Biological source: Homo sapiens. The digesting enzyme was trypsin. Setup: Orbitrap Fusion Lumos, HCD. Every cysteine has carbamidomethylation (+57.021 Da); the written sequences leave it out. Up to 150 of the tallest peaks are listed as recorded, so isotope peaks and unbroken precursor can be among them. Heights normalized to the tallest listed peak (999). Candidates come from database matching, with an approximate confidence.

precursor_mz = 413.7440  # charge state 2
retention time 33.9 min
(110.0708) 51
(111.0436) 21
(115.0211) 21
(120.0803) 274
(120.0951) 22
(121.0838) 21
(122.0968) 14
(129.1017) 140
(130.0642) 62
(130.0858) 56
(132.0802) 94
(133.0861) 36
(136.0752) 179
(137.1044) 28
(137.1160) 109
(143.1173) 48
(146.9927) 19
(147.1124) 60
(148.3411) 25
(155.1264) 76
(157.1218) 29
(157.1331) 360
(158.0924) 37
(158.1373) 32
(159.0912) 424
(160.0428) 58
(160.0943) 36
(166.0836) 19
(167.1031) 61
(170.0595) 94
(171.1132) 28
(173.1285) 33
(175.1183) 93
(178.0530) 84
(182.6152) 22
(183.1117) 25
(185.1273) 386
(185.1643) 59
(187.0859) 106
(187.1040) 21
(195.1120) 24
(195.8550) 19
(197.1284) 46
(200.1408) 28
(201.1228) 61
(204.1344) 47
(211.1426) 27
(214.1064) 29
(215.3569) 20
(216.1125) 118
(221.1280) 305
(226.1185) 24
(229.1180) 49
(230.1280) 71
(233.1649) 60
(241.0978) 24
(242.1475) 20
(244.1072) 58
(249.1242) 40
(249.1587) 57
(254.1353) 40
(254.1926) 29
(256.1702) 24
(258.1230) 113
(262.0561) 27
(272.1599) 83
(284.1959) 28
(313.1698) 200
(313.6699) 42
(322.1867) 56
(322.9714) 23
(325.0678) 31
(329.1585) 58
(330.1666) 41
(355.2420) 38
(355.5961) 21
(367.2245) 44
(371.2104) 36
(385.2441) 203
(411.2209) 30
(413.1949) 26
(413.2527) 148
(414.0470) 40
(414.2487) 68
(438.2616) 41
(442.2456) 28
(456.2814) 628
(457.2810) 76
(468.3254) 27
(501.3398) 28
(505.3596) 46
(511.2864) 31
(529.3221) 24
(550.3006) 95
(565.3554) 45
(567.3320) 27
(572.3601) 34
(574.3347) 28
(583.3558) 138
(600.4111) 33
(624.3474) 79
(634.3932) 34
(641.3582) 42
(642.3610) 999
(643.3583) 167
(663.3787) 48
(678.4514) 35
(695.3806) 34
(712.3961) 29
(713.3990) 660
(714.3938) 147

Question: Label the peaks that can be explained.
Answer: y2 +SR[+10.0083] (272.1599); y3 +L (385.2441); y4 +A (456.2814); y6 +AW (713.3990); b2 +IA (185.1273); b3 +W (371.2104); b4 +A (442.2456); b6 +LS (642.3610); y5-NH3 2+ (313.1698); b6-H2O (624.3474); a2 (157.1331); a4 (414.2487); internal LS-CO (173.1285); internal LS-H2O (183.1117); internal LS (201.1228); internal AW-CO (230.1280); internal AW (258.1230); imm(W) (159.0912); a2 M+1 (158.1373); imm(W) M+1 (160.0943); y5-NH3 2+ M+1 (313.6699); y4 M+1 (457.2810); b6 M+1 (643.3583)

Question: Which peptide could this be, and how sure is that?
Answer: IAWALSR[+10.0083] 99%